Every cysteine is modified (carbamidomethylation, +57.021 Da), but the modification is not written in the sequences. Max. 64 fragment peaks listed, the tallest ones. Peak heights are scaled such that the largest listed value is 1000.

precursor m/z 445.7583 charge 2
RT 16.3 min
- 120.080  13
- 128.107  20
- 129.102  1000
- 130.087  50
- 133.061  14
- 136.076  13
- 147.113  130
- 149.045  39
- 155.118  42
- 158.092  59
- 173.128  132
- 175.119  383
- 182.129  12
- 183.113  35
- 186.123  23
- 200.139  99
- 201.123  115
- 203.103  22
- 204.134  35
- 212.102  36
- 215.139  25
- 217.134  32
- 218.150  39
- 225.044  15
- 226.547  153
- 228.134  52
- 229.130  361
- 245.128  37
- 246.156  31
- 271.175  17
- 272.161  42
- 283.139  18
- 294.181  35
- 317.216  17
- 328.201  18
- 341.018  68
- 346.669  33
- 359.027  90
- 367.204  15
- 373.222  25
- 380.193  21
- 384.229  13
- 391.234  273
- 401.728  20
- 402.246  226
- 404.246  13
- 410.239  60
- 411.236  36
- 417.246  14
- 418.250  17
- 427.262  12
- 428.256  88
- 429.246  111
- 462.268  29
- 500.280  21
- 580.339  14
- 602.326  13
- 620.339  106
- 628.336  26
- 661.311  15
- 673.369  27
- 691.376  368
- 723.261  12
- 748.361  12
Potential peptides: {"AKAGTAPFK": "99%"}
Molecular formula: C41H67N11O11
Precursor error: -0.1 ppm
Cleavages seen: 8 of 8
From protein: Isoleucine--tRNA ligase (ileS, Q9XDB4)
Organism: Fervidobacterium pennivorans
Precursor neutral mass: 889.502 Da
Order not shown by the fragments: none
Matched peaks:
120.08	Imm-F
129.10	y1-H2O
130.09	y1-NH3
147.11	y1
182.13	b2-H2O
183.11	b2-NH3
200.14	b2
271.18	b3
294.18	y2
328.20	b4
373.22	y3-H2O
391.23	y3
401.73	y8-NH3^2+
410.24	y8^2+
411.24	b5-H2O
429.25	b5
462.27	y4
500.28	b6
602.33	y6-H2O
620.34	y6
673.37	y7-H2O
691.38	y7

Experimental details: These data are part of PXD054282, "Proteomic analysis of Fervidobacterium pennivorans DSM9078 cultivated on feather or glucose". The sample was taken from Fervidobacterium pennivorans DSM 9078. Sample conditions: strain: DSM 9078; genome: CP003260. The proteins underwent trypsin digestion. The peptides were measured on Orbitrap Exploris 480.